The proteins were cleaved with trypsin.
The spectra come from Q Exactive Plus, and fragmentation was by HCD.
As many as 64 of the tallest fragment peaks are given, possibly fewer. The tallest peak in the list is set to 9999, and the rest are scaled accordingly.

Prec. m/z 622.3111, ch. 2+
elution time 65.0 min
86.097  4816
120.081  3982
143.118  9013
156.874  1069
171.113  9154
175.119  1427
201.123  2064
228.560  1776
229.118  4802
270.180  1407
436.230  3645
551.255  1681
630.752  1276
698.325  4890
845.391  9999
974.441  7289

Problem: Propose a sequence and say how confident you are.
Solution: GLVEFFDNFR [0.99]

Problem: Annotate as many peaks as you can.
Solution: imm(L/I) = 86.097, imm(F) = 120.081, a2 = 143.118, b2 = 171.113, y1 = 175.119, internal-VE-CO = 201.123, internal-VE = 229.118, b3 = 270.180, y3 = 436.230, y4 = 551.255, y5 = 698.325, y6 = 845.391, y7 = 974.441